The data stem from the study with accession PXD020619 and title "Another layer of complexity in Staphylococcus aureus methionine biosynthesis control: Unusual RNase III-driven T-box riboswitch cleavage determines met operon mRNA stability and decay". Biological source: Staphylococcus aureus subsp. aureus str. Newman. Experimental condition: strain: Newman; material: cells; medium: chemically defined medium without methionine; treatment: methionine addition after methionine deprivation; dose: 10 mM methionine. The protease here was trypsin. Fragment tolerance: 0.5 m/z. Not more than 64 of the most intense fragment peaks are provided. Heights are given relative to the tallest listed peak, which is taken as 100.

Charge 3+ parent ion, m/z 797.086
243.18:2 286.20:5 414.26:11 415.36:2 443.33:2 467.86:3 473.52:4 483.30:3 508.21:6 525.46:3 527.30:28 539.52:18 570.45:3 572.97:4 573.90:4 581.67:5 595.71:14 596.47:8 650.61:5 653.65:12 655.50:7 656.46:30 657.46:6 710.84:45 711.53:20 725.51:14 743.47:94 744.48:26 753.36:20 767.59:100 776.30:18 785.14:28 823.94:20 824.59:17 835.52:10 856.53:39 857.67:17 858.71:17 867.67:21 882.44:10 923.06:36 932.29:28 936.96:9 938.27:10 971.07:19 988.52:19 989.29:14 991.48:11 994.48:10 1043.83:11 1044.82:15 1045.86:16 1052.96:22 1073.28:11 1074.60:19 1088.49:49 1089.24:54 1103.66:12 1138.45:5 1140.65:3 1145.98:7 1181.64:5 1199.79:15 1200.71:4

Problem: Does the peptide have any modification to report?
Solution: Yes, it bears a heavy SILAC label on R4 and a heavy SILAC label on R20.

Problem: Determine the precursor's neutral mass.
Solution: M = (m/z − 1.00728) × 3 = 2388.236 Da.

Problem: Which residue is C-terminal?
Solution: R (arginine).

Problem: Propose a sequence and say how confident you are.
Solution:
  IEVR(+10)PTENQIDDLLSEIQTR(+10) (confidence 0.99)

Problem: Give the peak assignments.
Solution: 286.20 y2, 414.26 y3, 527.30 y4, 656.46 y5, 743.47 y6, 856.53 y7, 1199.79 y10, 243.18 b2, 508.21 b4, 835.52 b7, 539.52 b9 2+, 653.65 b11 2+, 710.84 b12 2+, 767.59 b13 2+, 823.94 b14 2+, 867.67 b15 2+, 932.29 b16 2+, 988.52 b17 2+, 1052.96 b18 2+, 725.51 y6-H2O, 1181.64 y10-H2O, 923.06 b16-H2O 2+, 1043.83 b18-H2O 2+, 415.36 y3 isotope, 657.46 y5 isotope, 744.48 y6 isotope, 857.67 y7 isotope, 1200.71 y10 isotope